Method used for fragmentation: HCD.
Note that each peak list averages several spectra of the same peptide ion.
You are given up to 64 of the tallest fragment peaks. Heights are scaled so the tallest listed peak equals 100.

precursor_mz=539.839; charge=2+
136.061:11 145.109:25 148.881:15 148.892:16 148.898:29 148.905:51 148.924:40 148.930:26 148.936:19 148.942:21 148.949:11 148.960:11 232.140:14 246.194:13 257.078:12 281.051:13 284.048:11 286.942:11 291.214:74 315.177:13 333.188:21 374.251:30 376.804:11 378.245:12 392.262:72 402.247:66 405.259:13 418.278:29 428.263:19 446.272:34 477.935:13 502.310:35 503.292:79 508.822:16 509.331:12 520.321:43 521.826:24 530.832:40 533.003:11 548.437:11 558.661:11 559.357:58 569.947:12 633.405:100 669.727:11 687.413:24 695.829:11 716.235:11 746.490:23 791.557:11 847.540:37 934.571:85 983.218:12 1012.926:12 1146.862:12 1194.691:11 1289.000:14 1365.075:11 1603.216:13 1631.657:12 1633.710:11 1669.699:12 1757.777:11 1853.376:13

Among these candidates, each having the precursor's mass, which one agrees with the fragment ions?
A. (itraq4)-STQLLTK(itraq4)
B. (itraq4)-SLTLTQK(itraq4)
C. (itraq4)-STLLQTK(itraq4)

C: (itraq4)-STLLQTK(itraq4). b and y ions matched to peaks: 7 for A, 7 for B and 11 for C.

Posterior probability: 99%
Ion assignments:
y1 291.214
y2 392.262
y3 520.321
y4 633.405
y5 746.490
y6 847.540
b1 232.140
b2 333.188
b3 446.272
b4 559.357
b5 687.413
y2-H2O 374.251
y3-H2O 502.310
y3-NH3 503.292
b2-H2O 315.177
b3-H2O 428.263
a3 418.278
p-H2O^2 530.832
whole tag 145.109